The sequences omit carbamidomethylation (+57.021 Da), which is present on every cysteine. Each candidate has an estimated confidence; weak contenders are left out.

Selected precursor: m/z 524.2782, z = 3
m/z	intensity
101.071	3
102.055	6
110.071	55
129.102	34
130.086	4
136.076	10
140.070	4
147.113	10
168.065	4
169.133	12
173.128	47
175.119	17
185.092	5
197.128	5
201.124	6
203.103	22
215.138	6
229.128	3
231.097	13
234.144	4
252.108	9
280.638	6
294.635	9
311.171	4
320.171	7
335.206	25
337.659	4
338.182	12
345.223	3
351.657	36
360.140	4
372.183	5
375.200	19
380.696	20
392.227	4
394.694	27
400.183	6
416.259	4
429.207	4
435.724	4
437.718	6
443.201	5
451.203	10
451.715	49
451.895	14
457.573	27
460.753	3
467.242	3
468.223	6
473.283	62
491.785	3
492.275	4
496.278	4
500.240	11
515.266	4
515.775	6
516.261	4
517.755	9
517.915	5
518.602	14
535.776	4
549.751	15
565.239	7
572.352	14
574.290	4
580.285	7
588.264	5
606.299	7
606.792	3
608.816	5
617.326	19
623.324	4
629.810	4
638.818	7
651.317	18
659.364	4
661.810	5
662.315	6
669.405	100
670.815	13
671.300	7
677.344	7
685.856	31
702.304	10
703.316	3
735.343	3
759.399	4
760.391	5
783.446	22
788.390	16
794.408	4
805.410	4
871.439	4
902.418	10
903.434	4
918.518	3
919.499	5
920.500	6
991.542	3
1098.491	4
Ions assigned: {"y1+": 175.119, "y3+": 345.223, "y4+": 416.259, "y5+": 473.283, "y6+": 572.352, "y7+": 669.405, "y7++": 335.206, "y8+": 783.446, "y8++": 392.227, "y9+": 920.500, "y9++": 460.753, "y10+": 991.542, "y10++": 496.278, "y12++": 617.326, "y13++": 685.856, "y13+++": 457.573, "b2+": 201.124, "b3+": 338.182, "b5+": 580.285, "b6+": 651.317, "b7++": 394.694, "b8+": 902.418, "b8++": 451.715, "b9++": 500.240, "y2-NH3+": 229.128, "y12-NH3++": 608.816, "y13-NH3++": 677.344, "b3-H2O+": 320.171, "b8-NH3++": 443.201, "a2+": 173.128, "a6+": 623.324, "parent-NH3+++": 518.602, "PV-CO internal": 169.133, "PV internal": 197.128, "HN internal": 252.108, "NPV internal": 311.171, "HNQA internal": 451.203, "imm Q": 101.071, "imm H": 110.071}
Shortlist:
1. SIHNQAHNPVGAVAR | secure, 99%
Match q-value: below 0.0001
Protein match: TonB-dependent receptor (DWX27_13970, A0AAQ0LLX3)
Position in protein: 440-454
Taxon: Bacteroides intestinalis
Observed mass: 1569.813 Da
Residues whose order the peaks leave open: S1-I2, N4-Q5, V13-A14

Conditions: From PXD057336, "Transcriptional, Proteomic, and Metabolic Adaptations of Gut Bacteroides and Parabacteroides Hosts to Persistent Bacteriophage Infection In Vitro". The digest was prepared with trypsin. Setup: Orbitrap Exploris 480, HCD.